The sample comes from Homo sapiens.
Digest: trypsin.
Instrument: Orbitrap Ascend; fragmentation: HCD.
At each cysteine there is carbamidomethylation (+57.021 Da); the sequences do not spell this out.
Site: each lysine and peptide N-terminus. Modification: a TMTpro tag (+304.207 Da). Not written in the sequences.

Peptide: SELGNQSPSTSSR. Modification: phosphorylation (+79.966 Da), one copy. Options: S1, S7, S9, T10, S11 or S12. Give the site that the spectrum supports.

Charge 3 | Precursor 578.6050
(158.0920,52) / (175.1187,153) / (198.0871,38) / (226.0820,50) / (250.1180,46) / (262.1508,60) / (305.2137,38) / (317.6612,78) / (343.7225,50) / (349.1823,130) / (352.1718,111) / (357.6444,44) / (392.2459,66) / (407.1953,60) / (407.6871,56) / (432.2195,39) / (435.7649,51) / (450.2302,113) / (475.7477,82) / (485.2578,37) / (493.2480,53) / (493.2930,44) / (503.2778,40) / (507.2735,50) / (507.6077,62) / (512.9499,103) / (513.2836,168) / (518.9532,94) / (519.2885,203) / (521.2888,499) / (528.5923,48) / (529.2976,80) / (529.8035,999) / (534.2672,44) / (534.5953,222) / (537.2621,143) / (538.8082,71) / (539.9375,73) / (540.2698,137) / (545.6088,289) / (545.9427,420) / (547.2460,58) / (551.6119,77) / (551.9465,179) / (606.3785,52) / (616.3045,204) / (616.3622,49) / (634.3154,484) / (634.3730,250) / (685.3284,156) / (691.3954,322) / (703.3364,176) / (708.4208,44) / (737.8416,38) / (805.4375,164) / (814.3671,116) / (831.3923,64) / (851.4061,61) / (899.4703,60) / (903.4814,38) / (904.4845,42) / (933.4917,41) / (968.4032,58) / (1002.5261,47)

The site is S7: SELGNQS[+79.9663]PSTSSR. Take y6²⁺ at 317.6612, y5 at 537.2621 and y6 at 634.3154: this evidence fits S7 and not S9. y4 at 450.2302, y5 at 537.2621 and y6 at 634.3154 will fit S7 but will not fit T10. Localization to S7 is in line with y3 at 349.1823, y5 at 537.2621 and y6 at 634.3154; localization to S11 is not.

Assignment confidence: 99%
Annotated peaks: 175.12 [y1], 262.15 [y2], 349.18 [y3], 450.23 [y4], 537.26 [y5], 634.32 [y6], 317.66 [y6²⁺], 392.25 [b1], 521.29 [b2], 634.37 [b3], 691.40 [b4], 805.44 [b5], 933.49 [b6], 158.09 [y1-NH3], 432.22 [y4-H2O], 616.30 [y6-H2O], 703.34 [y7-H3PO4], 352.17 [y7-H3PO4²⁺], 831.39 [y8-H3PO4], 503.28 [b2-H2O], 616.36 [b3-H2O], 1002.53 [b7-H3PO4], 493.29 [a2], 606.38 [a3], 545.94 [prec-H3PO4³⁺], 305.21 [tag ion]